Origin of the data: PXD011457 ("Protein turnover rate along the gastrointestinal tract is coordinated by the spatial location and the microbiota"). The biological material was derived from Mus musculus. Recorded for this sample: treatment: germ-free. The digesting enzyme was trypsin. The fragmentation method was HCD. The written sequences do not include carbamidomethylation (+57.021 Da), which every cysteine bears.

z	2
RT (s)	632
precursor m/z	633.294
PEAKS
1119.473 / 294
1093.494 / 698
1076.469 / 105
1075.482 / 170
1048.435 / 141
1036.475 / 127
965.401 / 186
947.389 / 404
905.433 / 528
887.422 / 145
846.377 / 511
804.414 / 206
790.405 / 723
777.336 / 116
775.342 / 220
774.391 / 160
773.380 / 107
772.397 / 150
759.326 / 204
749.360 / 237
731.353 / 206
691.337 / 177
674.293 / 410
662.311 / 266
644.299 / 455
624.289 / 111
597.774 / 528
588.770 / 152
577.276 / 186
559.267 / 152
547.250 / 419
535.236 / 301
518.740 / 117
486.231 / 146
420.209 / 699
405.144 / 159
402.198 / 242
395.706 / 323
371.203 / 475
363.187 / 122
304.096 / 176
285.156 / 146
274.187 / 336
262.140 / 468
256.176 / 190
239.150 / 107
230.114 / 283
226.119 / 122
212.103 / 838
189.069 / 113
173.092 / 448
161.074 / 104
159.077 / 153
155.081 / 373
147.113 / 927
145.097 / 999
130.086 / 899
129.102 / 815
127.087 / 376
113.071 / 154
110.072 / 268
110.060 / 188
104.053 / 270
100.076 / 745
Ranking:
1. ATGMDVRN(deam)GTDK, firm, 99%
Modifications: deamidation on N8
Share of listed intensity explained: 72%
Protein match: Caspase-7 (Casp7, P97864)
Residues: 81-92
Neutral mass: 1264.573 Da
Peak assignments: 104.053 [immonium M] | 129.102 [y1-H2O+] | 130.086 [y1-NH3+] | 145.097 [a2+] | 147.113 [y1+] | 155.081 [b2-H2O+] | 159.077 [internal-TG] | 161.074 [internal-GM-CO] | 173.092 [b2+] | 189.069 [internal-GM] | 212.103 [b3-H2O+] | 230.114 [b3+] | 256.176 [internal-VR] | 262.140 [y2+] | 304.096 [internal-GMD] | 363.187 [y3+] | 371.203 [internal-DVR] | 395.706 [y7++] | 402.198 [y4-H2O+] | 405.144 [internal-TGMD] | 420.209 [y4+] | 486.231 [internal-DVRN(deam)] | 518.740 [y9++] | 535.236 [y5+] | 547.250 [y10++] | 588.770 [y11-H2O++] | 597.774 [y11++] | 624.289 [p-H2O++] | 691.337 [y6+] | 731.353 [b7+] | 772.397 [y7-H2O+] | 773.380 [y7-NH3+] | 790.405 [y7+] | 846.377 [b8+] | 887.422 [y8-H2O+] | 905.433 [y8+] | 1036.475 [y9+] | 1075.482 [y10-H2O+] | 1076.469 [y10-NH3+] | 1093.494 [y10+] | 1119.473 [b11+]